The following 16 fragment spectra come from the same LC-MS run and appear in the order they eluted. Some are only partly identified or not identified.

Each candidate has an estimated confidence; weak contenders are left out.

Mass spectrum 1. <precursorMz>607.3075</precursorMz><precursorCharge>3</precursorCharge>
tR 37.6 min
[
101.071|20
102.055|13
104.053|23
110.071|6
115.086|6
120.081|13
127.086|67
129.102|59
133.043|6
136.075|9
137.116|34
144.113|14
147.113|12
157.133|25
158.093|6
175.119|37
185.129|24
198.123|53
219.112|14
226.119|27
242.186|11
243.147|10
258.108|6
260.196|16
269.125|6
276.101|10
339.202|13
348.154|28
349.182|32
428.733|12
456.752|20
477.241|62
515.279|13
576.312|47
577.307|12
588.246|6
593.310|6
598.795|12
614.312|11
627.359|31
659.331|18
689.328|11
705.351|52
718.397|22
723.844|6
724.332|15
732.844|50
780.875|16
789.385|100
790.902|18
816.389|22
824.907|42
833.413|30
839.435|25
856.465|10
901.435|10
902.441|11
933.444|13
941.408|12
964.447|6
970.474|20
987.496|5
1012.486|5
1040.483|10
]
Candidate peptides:
#1 [+43.0058]-KALSRQEMQEVQSSR (99%)
Modifications: carbamylation on the N-terminus
Bonds covered: 11 of 14
Observed mass: 1818.901 Da
Annotated peaks:
mz,ion
789.39,y13++
477.24,y4
705.35,y6
732.84,y12++
576.31,y5
824.91,y14++
175.12,y1
349.18,y3
833.41,y7
226.12,b2-NH3
839.44,b7-NH3
157.13,int(AL-CO)
185.13,int(AL)
104.05,imm. M
816.39,y7-NH3
970.47,b8-NH3
101.07,imm. Q
780.88,y13-NH3++
724.33,y12-NH3++
144.11,a1
339.20,b3-NH3
102.06,imm. E
428.73,b7++
689.33,y11++
243.15,b2
856.47,b7
158.09,y1-NH3
964.45,y8
258.11,int(QE)
723.84,y12-H2O++
987.50,b8

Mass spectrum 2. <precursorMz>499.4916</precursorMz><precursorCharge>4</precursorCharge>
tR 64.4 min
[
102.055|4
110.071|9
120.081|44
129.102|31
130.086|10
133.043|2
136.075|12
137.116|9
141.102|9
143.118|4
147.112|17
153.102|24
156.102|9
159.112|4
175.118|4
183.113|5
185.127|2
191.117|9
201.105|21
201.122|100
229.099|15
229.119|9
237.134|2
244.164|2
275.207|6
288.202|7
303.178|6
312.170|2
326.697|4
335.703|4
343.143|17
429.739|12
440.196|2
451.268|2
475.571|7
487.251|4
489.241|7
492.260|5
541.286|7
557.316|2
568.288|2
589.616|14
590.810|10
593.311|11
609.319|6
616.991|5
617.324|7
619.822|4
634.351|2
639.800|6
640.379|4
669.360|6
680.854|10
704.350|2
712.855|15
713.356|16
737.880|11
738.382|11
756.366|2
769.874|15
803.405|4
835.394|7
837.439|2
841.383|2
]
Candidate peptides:
#1 DIPMNPM[+15.9949]C[+57.0215]IYRSPEKK (90%)
Modifications: oxidation on M7 and carbamidomethylation on C8
Bonds covered: 7 of 15
Observed mass: 1993.937 Da
Annotated peaks:
mz,ion
201.12,a2
129.10,y1-H2O
147.11,y1
343.14,int(PMN)
713.36,y11++ 13C
712.86,y11++
769.87,y12++
589.62,y14+++
136.08,imm. Y
738.38,y12-CH4SO++ 13C
737.88,y12-CH4SO++
590.81,y9++
130.09,y1-NH3
680.85,y11-CH4SO++
229.12,b2
475.57,y11+++
835.39,y13++
275.21,y2
102.06,imm. E
133.04,imm. C(cam)
440.20,int(PMNP)

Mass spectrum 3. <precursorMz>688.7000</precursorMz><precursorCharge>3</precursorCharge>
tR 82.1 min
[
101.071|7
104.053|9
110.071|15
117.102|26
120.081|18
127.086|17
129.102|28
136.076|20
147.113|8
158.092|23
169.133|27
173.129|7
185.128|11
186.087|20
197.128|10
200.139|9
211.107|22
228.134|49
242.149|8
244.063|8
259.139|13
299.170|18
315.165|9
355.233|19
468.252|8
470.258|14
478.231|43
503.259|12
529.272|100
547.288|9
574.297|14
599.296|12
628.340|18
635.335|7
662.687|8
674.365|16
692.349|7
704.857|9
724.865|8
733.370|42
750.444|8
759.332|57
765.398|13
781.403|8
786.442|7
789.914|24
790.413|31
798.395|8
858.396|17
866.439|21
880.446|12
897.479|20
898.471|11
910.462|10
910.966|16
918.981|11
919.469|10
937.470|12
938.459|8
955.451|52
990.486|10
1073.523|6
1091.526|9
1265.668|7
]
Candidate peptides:
#1 VQSK[+43.0058]IGSLDNITHVPGGGNK (98%)
Modifications: carbamylation on K4
Bonds covered: 11 of 19
Observed mass: 2063.078 Da
Annotated peaks:
mz,ion
529.27,y6
228.13,b2
733.37,y15++
790.41,y16++ 13C
129.10,y1-H2O
789.91,y16++
211.11,b2-NH3
866.44,y9
628.34,y7
910.97,y18-NH3++ 13C
110.07,imm. H
765.40,y8
918.98,y18++
910.46,y18-NH3++
315.17,b3
704.86,y14++
547.29,y11++
200.14,a2
147.11,y1
468.25,b4-H2O
724.87,y15-NH3++
781.40,y16-NH3++
101.07,imm. Q

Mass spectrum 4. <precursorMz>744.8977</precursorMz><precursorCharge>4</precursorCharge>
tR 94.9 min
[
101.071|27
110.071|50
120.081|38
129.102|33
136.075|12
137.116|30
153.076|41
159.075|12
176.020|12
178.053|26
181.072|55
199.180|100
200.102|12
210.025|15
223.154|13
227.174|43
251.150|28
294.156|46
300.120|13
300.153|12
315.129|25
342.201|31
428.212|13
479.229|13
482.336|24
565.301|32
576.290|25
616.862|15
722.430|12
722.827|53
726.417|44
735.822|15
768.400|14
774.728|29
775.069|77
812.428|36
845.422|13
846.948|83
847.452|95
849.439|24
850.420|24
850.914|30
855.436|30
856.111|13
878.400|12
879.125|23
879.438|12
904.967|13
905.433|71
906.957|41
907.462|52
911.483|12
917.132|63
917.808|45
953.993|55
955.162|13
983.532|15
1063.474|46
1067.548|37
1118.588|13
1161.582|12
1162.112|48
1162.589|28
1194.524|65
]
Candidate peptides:
#1 LLDAQLSTGGIVDPSKSHRVPLDVAC[+57.0215]AR selected as M+1 (85%)
Modifications: carbamidomethylation on C26
Bonds covered: 8 of 27
Observed mass: 2975.562 Da (M+1 peak)
Annotated peaks:
mz,ion
199.18,a2
847.45,y15++ 13C
846.95,y15++
775.07,y22+++ 13C
917.13,y26+++
953.99,y17++
110.07,imm. H
227.17,b2
1067.55,y20++
812.43,y23+++
342.20,b3
774.73,y22+++
101.07,imm. Q
576.29,y5
315.13,int(DAQ)
428.21,int(LDAQ)
300.15,int(LDA)
1161.58,y22++

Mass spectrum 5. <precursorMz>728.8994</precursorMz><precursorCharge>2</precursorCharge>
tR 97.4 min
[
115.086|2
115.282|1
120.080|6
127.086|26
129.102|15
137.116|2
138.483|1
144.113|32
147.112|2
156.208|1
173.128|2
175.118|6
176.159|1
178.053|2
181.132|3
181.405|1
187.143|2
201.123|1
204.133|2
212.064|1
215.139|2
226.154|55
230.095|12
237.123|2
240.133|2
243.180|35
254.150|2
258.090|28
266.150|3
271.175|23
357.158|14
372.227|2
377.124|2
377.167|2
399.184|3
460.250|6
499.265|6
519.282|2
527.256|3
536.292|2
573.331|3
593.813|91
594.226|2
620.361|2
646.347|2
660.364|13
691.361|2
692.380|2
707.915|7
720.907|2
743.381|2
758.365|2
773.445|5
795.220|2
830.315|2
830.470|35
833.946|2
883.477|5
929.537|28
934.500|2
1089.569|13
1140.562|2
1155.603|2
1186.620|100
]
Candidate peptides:
#1 [+43.0058]-KVPC[+57.0215]VGLSIGVER (75%)
#2 K[+43.0058]VPC[+57.0215]VGLSIGVER (20%)
The peaks do not settle the modification site.
Observed mass: 1455.784 Da
Annotated peaks, taking the likeliest candidate:
mz,ion
1186.62,y11
593.81,y11++
830.47,y8
243.18,a2
144.11,a1
929.54,y9
258.09,int(PC[+57.0215])
271.18,b2
357.16,int(VPC[+57.0215])
660.36,y6
1089.57,y10
230.10,int(PC[+57.0215]-CO)
460.25,y4
175.12,y1
773.45,y7
573.33,y5
173.13,int(LS-CO)
254.15,b2-NH3
201.12,int(LS)

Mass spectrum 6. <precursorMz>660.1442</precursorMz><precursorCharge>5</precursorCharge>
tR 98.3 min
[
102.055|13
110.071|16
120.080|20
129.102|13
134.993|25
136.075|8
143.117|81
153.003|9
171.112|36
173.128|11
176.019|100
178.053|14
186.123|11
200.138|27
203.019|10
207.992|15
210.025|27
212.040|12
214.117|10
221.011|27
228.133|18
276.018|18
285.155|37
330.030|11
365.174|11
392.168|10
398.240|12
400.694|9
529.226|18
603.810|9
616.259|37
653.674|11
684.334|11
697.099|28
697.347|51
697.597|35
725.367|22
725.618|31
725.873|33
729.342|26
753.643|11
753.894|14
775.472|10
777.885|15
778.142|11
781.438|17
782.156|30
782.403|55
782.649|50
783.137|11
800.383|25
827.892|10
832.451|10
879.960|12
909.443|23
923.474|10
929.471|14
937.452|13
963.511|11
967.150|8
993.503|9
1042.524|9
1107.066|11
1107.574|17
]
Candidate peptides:
#1 AVNILPNRVVGSVGQHTGEPVEELALSHC[+57.0215]GR selected as M+1 (70%)
#2 AVNILPN[+0.9840]RVVGSVGQHTGEPVEELALSHC[+57.0215]GR (10%)
#3 AVNILPNRVVGSVGQ[+0.9840]HTGEPVEELALSHC[+57.0215]GR (5%)
Observed mass: 3295.685 Da (M+1 peak)
Annotated peaks, taking the likeliest candidate:
mz,ion
143.12,a2
616.26,y5
285.16,b3
171.11,b2
729.34,y6
800.38,y7
529.23,y4
110.07,imm. H
102.06,imm. E
398.24,b4
365.17,y6++
684.33,y12++
827.89,y15++
392.17,y3
400.69,y7++

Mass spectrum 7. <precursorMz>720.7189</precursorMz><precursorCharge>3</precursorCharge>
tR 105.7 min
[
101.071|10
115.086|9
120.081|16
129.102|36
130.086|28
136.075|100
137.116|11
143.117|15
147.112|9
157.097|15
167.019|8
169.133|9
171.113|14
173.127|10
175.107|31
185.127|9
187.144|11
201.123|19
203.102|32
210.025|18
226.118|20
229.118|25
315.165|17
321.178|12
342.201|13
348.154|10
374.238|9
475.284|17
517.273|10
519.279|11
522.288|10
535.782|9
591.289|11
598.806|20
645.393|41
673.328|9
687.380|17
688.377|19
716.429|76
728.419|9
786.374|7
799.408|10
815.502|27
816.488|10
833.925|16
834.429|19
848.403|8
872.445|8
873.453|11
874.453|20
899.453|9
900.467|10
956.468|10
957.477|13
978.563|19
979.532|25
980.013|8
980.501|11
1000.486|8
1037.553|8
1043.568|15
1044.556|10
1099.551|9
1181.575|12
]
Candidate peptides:
#1 TTYEKYLGPQYVAGITNLK selected as M+1 (90%)
Modifications: none
Bonds covered: 11 of 18
Observed mass: 2159.135 Da (M+1 peak)
Annotated peaks:
mz,ion
136.08,imm. Y
716.43,y7
645.39,y6
129.10,y1-H2O
203.10,b2
175.11,a2
130.09,y1-NH3
815.50,y8
226.12,int(PQ)
978.56,y9
834.43,b15-NH3++
687.38,y13++
475.28,y4
833.93,b15-H2O++
143.12,int(LG-CO)
171.11,int(LG)
957.48,b8 13C
1181.58,b10
591.29,b10++
101.07,imm. Q
348.15,b3-H2O
956.47,b8
899.45,b7
147.11,y1
374.24,y3
786.37,b6

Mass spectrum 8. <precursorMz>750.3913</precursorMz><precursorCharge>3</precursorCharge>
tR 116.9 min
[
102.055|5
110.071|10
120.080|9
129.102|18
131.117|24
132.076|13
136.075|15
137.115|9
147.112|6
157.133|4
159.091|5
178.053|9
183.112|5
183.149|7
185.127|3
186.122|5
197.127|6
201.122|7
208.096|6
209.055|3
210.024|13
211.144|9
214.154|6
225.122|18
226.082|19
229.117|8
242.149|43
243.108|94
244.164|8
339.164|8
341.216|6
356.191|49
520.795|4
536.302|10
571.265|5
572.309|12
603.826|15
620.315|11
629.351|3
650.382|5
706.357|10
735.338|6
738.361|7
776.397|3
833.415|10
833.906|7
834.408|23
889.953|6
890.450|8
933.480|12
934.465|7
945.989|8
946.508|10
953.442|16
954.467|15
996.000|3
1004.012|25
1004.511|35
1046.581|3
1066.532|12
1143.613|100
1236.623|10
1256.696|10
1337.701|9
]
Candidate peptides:
#1 LQVELDNVTGLLSQSDSKSSK selected as M+1 (80%)
#2 LQVELDN[+0.9840]VTGLLSQSDSKSSK (10%)
Observed mass: 2248.152 Da (M+1 peak)
Annotated peaks, taking the likeliest candidate:
mz,ion
242.15,b2
1004.51,y19++ 13C
1004.01,y19++
225.12,b2-NH3
129.10,y1-H2O
953.44,y9
954.47,y18++
1066.53,y10
833.42,y16++
536.30,y5
890.45,y17++ 13C
738.36,y7
341.22,b3
214.15,a2
889.95,y17++
147.11,y1
102.06,imm. E

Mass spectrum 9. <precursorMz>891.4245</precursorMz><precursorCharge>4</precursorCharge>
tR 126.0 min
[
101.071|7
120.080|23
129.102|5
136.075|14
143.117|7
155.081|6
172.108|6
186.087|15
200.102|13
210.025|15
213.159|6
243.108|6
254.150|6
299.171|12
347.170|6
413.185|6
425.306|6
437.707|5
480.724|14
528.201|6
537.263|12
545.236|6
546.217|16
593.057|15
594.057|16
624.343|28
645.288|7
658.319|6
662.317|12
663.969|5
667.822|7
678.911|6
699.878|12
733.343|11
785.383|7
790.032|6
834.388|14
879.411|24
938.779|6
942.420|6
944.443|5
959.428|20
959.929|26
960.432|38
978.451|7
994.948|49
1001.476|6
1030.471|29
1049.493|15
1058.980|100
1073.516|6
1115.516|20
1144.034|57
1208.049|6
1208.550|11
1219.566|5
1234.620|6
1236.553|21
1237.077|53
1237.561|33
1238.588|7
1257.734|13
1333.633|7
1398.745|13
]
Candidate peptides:
#1 QAFTDVATGSLGQGLGAAC[+57.0215]GMAYTGKYFDKASYR (99%)
Modifications: carbamidomethylation on C19
Bonds covered: 19 of 33
Observed mass: 3561.669 Da
Annotated peaks:
mz,ion
1058.98,y19++
1144.03,y21++
994.95,y17++
960.43,b10-H2O
1030.47,y18++
624.34,y5
959.93,y16++ 13C
879.41,y15++
120.08,imm. F
1236.55,y23++
1115.52,y20++
959.43,y16++
546.22,b5-NH3
1049.49,y8
186.09,int(GQ)
136.08,imm. Y
834.39,b8
200.10,b2
299.17,int(LGQ)
662.32,b6
733.34,b7
1208.55,y22++ 13C
101.07,a1
785.38,y13++
978.45,b10
645.29,b6-NH3
1333.63,b14
243.11,int(GQG)
1234.62,y10
545.24,b5-H2O
347.17,b3
1073.52,b11-H2O
1208.05,y22++
172.11,a2

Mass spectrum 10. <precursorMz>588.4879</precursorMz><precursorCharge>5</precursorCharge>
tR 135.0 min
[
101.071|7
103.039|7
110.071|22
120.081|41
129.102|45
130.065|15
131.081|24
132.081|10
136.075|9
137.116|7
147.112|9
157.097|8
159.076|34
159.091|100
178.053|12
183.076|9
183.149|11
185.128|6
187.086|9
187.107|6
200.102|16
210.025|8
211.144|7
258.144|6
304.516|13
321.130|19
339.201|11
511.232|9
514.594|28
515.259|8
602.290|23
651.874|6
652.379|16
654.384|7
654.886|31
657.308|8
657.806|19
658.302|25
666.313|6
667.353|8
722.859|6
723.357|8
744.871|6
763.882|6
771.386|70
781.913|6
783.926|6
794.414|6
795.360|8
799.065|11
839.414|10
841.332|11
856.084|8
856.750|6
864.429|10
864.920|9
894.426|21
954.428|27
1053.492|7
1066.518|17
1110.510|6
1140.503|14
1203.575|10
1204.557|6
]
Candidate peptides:
#1 TGVN[+0.9840]GDSRYFLWPLQHGTLHFC[+57.0215]GFK (98%)
Modifications: deamidation on N4 and carbamidomethylation on C22
Bonds covered: 13 of 24
Observed mass: 2937.403 Da
Annotated peaks:
mz,ion
159.09,imm. W
771.39,y13++
129.10,y1-H2O
120.08,imm. F
159.08,b2
514.59,y13+++
658.30,y5
131.08,a2
602.29,y10++
110.07,imm. H
894.43,y22+++
657.81,y11-NH3++
1066.52,y9
183.15,int(PL-CO)
339.20,int(PLQ)
864.43,y14++
1203.58,y10
147.11,y1
511.23,y4
136.08,imm. Y
157.10,int(GV)
723.36,y12++ 13C
795.36,y6
856.08,y21+++
657.31,y11-H2O++
101.07,imm. Q
211.14,int(PL)
666.31,y11++
722.86,y12++
258.14,b3

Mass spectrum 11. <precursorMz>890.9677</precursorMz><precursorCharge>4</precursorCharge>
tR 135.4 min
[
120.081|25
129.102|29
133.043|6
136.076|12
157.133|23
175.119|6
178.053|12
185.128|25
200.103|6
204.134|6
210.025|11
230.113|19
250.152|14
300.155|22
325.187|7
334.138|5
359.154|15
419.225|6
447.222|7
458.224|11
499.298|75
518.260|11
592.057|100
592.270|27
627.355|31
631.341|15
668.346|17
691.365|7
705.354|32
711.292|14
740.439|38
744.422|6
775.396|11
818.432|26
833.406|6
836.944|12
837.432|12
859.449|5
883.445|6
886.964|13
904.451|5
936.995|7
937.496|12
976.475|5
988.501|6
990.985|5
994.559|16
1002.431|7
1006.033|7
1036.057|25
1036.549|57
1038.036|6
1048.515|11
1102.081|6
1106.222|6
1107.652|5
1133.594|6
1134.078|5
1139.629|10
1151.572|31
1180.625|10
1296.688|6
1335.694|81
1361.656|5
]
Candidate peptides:
#1 TQEVLQAVAEKVKEESQLPGTGGPEDVLQPVQR selected as M+1 (75%)
#2 TQEVLQAVAEKVKEESQ[+0.9840]LPGTGGPEDVLQPVQR (5%)
#3 TQEVLQ[+0.9840]AVAEKVKEESQLPGTGGPEDVLQPVQR (5%)
Observed mass: 3559.842 Da (M+1 peak)
Annotated peaks, taking the likeliest candidate:
mz,ion
499.30,y4
740.44,y6
627.36,y5
300.16,int(VAE)
230.11,b2
359.15,b3
250.15,y4++
886.96,y17-H2O++
937.50,y8-NH3
775.40,y15++
458.22,b4
1180.63,y10
325.19,int(QPV)
1006.03,b18++
1133.59,b21++
175.12,y1

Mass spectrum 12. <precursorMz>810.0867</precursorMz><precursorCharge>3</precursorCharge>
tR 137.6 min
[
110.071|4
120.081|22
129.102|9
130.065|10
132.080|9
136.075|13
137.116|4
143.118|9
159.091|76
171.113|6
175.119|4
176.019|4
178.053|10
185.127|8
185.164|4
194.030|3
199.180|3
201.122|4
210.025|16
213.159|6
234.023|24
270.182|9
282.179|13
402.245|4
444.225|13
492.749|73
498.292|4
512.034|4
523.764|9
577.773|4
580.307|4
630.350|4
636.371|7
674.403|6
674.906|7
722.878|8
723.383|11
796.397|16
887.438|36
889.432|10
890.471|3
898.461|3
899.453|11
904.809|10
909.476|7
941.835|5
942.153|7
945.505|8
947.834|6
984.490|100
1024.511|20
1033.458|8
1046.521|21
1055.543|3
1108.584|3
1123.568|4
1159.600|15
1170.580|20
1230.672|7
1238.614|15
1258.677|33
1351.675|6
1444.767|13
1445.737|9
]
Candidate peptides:
#1 LIDRTNAN[+0.9840]FLVWPPC[+57.0215]VEVQR (50%)
#2 LIDRTN[+0.9840]ANFLVWPPC[+57.0215]VEVQR (40%)
The peaks do not settle the modification site.
Observed mass: 2427.238 Da
Annotated peaks, taking the likeliest candidate:
mz,ion
984.49,y8
159.09,imm. W
492.75,y8++
887.44,y7
1258.68,b11
120.08,imm. F
1046.52,b9
1170.58,y9
1159.60,b10
444.23,y7++
1444.77,b12
899.45,b8
723.38,b12++ 13C
523.76,b9++
722.88,b12++
213.16,int(LV)
630.35,y5
185.16,int(LV-CO)
175.12,y1
402.25,y3
580.31,b10++
199.18,a2

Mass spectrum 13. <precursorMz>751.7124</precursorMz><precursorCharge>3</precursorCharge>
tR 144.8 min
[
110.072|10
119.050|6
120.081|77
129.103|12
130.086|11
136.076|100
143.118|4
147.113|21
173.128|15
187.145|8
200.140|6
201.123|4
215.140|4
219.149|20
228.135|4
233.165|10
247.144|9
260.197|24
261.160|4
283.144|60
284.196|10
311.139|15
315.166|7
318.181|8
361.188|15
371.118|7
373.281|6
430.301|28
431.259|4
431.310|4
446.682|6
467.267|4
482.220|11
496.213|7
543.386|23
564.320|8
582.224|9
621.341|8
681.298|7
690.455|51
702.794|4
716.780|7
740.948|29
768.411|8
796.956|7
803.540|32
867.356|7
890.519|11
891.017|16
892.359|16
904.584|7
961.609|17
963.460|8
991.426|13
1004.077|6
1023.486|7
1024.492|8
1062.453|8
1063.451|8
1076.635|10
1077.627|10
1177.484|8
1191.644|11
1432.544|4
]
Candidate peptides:
#1 YFNAGHSDVADN[+0.9840]GTLFLGILK (99%)
Modifications: deamidation on N12
Bonds covered: 15 of 20
Observed mass: 2252.115 Da
Annotated peaks:
mz,ion
136.08,imm. Y
120.08,imm. F
283.14,a2
690.46,y6
803.54,y7
430.30,y4
260.20,y2
543.39,y5
147.11,y1
961.61,y9
892.36,b8
311.14,b2
991.43,b9
129.10,y1-H2O
130.09,y1-NH3
110.07,imm. H
284.20,int(LGI)
1076.64,y10
233.17,int(LF-CO)
1177.48,b11
318.18,int(FLG)
1063.45,b10 13C
187.15,y3++
1062.45,b10
904.58,y8
496.21,b4
446.68,b8++
373.28,y3
261.16,int(LF)
215.14,int(TL)

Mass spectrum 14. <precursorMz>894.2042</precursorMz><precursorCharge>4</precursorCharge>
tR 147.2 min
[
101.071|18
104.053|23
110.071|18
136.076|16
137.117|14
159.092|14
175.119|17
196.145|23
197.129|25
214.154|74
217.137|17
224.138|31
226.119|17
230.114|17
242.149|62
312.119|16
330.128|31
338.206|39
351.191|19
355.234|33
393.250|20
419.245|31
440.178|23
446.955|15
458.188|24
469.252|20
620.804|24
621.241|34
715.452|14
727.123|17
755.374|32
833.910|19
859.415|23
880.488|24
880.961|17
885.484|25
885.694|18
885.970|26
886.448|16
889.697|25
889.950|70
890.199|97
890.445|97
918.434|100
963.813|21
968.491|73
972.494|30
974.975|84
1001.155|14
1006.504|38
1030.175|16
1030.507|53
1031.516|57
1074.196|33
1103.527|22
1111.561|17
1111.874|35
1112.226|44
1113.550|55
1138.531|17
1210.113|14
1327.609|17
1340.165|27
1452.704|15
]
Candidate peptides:
#1 QLIMANPQMQQLIQRNPEISHMLNNPDIMR (90%)
Modifications: none
Bonds covered: 14 of 29
Observed mass: 3572.788 Da
Annotated peaks:
mz,ion
890.20,p-NH3++++ 13C
890.45,p-NH3++++ 13C2
214.15,a2
968.49,y24+++
889.95,p-NH3++++
242.15,b2
1030.51,y26+++ 13C
338.21,b3-NH3
1006.50,y25+++
355.23,b3
419.25,y3
224.14,b2-H2O
972.49,y8
889.70,p-H2O++++
620.80,y10++
104.05,imm. M
859.42,y7
1103.53,y9
469.25,b4-NH3
833.91,y14++
101.07,a1
110.07,imm. H
175.12,y1
1327.61,y11
1111.56,y28+++
1138.53,b10-NH3
1030.18,y26+++
1210.11,y20++

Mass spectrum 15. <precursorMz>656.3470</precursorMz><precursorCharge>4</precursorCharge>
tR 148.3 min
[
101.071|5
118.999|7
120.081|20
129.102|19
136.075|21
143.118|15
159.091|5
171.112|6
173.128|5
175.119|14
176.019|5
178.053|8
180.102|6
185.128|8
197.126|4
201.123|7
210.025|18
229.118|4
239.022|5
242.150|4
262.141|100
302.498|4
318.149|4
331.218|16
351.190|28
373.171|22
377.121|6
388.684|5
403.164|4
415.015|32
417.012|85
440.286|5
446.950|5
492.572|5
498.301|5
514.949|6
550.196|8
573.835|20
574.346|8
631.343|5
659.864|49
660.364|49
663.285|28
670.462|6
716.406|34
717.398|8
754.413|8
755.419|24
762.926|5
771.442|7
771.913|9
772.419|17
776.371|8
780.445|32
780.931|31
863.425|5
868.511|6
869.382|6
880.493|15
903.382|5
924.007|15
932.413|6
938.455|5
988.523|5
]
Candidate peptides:
#1 IM[+15.9949]C[+57.0215]EILSSLQIGDFLVKVNDRR (99%)
Modifications: oxidation on M2 and carbamidomethylation on C3
Bonds covered: 11 of 21
Observed mass: 2621.359 Da
Annotated peaks:
mz,ion
660.36,y11++ 13C
659.86,y11++
716.41,y12++
780.45,y13++
663.29,b5
573.84,y9++
120.08,imm. F
331.22,y2
880.49,y15++
924.01,y16++
175.12,y1
771.91,y13-NH3++
550.20,b4
776.37,b6
771.44,y13-H2O++
868.51,y7-H2O
932.41,b8-H2O
631.34,y10++
101.07,imm. Q
197.13,b2-CH4SO
403.16,int(C[+57.0215]EI)

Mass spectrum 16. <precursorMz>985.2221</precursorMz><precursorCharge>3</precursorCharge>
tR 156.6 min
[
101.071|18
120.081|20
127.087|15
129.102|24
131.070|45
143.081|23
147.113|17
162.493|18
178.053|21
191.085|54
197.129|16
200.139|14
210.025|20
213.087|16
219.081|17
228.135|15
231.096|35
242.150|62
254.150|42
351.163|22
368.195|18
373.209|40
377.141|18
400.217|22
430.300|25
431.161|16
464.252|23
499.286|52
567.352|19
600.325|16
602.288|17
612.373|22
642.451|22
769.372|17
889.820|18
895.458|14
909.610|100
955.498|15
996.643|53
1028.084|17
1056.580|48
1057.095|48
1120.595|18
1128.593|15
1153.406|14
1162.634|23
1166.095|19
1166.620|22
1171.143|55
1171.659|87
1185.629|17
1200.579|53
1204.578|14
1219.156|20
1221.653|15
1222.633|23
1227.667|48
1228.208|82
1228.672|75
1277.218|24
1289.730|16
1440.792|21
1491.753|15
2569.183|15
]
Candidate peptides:
#1 GTIQVITQGTSLKNAGNC[+57.0215]LSPAVIVGLLK selected as M+1 (90%)
Modifications: carbamidomethylation on C18
Bonds covered: 10 of 28
Observed mass: 2952.644 Da (M+1 peak)
Annotated peaks:
mz,ion
909.61,y9
1171.14,y23++
996.64,y10
499.29,b5
1056.58,y21++
254.15,b3-H2O
430.30,y4
1277.22,y25++
129.10,y1-H2O
1162.63,y23-NH3++
642.45,y6
612.37,b6
400.22,b4
1219.16,y24-NH3++
101.07,imm. Q
147.11,y1
1028.08,y20++

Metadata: The sample was sourced from Homo sapiens. UPS1 standard protein mixture spiked at 100, 300 or 600 fmol; shotgun LC-MS/MS on a Q Exactive. Sample details: material: UPS1 protein standard spike-in; dose: 600 fmol UPS1; method: Q Exactive shotgun LC-MS/MS. The proteins had been digested by trypsin. MS2 fragmentation method: HCD.